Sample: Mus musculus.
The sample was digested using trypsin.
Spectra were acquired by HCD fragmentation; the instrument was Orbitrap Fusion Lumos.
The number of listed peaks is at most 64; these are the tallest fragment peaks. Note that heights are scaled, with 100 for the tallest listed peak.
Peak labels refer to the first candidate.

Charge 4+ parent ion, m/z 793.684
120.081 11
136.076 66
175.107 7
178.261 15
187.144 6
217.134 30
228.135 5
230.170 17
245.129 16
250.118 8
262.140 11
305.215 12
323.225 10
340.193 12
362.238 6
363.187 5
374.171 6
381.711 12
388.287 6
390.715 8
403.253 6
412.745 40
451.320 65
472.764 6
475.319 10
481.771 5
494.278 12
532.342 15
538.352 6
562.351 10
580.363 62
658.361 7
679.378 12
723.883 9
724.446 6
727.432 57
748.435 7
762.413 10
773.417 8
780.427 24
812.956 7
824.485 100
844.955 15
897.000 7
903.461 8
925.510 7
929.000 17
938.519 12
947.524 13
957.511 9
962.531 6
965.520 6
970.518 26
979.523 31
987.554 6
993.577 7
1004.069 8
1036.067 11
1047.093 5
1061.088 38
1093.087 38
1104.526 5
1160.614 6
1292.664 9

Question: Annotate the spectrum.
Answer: 824.485 y4; 136.076 immonium Y; 451.320 y1; 580.363 y2; 727.432 y3; 412.745 y4²⁺; 1093.087 b17²⁺; 979.523 b15²⁺; 217.134 PF-CO internal; 970.518 y5-NH3; 780.427 b5; 929.000 b14²⁺; 245.129 PF internal; 532.342 b3; 844.955 b12²⁺; 305.215 whole tag; 679.378 b4; 494.278 y5²⁺; 120.081 immonium F; 1036.067 b16²⁺; 562.351 y2-H2O; 762.413 b5-H2O; 475.319 b2; 658.361 y8²⁺; 374.171 PFE internal; 962.531 b7-H2O; 362.238 b1; 987.554 y5; 228.135 IN internal

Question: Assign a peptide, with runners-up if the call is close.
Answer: (tmtpro)-GLGM(ox)TLSYLFREPATINYPFEK(tmtpro)
Match probability: 0.99

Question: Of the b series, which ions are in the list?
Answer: b1, b2, b3, b4, b5, b12, b14, b15, b16 and b17.

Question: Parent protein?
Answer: NADH dehydrogenase [ubiquinone] iron-sulfur protein 8, mitochondrial (Ndufs8, Q8K3J1), residues 69 to 90.

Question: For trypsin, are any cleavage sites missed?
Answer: Yes; the enzyme missed 1, after R11.

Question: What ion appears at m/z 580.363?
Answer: The peak at m/z 580.363 is the ion y2, which here means the last 2 residues (EK), charge 1+.